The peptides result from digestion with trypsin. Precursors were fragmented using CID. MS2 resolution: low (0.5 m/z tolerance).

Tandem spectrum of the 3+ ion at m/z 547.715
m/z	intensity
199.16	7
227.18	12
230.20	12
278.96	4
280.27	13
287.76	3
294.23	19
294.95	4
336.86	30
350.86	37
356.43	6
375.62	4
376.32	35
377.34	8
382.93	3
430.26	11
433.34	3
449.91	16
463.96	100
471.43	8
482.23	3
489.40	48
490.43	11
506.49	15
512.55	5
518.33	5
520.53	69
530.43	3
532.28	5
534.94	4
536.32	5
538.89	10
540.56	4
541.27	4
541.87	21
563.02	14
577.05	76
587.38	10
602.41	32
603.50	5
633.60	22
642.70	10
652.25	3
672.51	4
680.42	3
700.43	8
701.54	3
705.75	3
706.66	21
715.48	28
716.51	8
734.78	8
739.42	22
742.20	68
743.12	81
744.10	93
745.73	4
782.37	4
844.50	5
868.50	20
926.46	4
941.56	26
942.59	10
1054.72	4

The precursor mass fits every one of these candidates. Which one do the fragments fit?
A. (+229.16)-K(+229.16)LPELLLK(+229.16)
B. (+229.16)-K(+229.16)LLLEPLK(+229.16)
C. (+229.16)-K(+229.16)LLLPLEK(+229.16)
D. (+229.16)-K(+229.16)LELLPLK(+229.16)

Which one? A, (+229.16)-K(+229.16)LPELLLK(+229.16). Ion types: b and y; matched: 17 for A, 14 for B, 13 for C and 12 for D.

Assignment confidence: 99%
Annotation:
463.96,b4++
577.05,b6++
520.53,b5++
489.40,y2
350.86,b2++
376.32,y1
602.41,y3
715.48,y4
941.56,y6
633.60,b7++
541.87,precursor-H2O+++
294.23,b1++
490.43,y2 iso1
587.38,b1
942.59,y6 iso1
700.43,b2
377.34,y1 iso1
716.51,y4 iso1
603.50,y3 iso1
844.50,y5
1054.72,y7
672.51,a2
926.46,b4
701.54,b2 iso1